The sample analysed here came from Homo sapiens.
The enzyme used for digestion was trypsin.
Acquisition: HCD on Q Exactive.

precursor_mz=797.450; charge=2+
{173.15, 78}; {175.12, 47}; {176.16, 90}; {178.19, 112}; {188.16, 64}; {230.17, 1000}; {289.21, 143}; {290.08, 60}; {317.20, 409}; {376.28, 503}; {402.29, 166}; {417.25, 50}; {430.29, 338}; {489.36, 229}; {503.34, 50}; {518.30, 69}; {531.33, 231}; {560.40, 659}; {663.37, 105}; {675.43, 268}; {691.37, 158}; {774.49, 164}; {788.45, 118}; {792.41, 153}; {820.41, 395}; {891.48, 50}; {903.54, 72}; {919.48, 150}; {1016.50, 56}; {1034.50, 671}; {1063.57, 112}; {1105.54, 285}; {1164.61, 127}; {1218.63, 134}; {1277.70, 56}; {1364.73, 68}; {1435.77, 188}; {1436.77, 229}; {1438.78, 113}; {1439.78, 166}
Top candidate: [TMT6plex]-VTNM[Oxidation]EVALDK[TMT6plex] (0.80) / [TMT6plex]-VTNM[Oxidation]EVADLK[TMT6plex] (0.15)
Two adjacent residues could be the other way round.
Neutral mass: 1592.885 Da
Explained peaks under the best match:
m/z 230.17: tag ion
m/z 376.28: y1
m/z 402.29: a2
m/z 430.29: b2
m/z 663.37: a4
m/z 675.43: y4
m/z 691.37: b4
m/z 774.49: y5
m/z 788.45: precursor-H2O^2+
m/z 792.41: a5
m/z 820.41: b5
m/z 891.48: a6
m/z 903.54: y6
m/z 919.48: b6
m/z 1164.61: y8
m/z 1218.63: b9